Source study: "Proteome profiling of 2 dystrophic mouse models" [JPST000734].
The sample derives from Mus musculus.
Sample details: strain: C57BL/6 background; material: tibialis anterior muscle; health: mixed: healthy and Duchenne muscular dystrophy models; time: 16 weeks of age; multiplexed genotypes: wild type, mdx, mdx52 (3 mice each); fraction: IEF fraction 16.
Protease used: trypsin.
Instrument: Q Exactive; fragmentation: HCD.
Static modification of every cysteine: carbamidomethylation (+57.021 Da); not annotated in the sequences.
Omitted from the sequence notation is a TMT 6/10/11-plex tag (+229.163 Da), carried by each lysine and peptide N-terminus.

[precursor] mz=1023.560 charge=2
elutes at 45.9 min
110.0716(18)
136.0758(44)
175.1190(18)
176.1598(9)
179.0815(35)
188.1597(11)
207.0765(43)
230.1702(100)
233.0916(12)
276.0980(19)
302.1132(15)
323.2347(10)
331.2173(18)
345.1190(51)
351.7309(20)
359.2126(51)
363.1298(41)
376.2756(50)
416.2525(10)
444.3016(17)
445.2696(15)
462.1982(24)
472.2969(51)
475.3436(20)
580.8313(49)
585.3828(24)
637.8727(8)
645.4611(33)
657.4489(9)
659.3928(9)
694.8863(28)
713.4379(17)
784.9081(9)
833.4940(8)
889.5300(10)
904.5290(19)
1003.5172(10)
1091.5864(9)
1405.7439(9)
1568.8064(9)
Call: ELIQNAEDAGATEVK
Match probability: 99%
Runners-up: none in contention
Mods: only the fixed ones
Formula: C82[13C]8H150N20[15N]2O31
Calculated mass: 2045.1046 Da
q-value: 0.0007
Organism: Mus musculus
Neutral mass: 2045.105 Da
Annotation: 230.1702 tag ion; 331.2173 a1; 359.2126 b1; 376.2756 y1; 444.3016 a2; 472.2969 b2; 475.3436 y2; 585.3828 b3; 713.4379 b4; 833.4940 y6; 904.5290 y7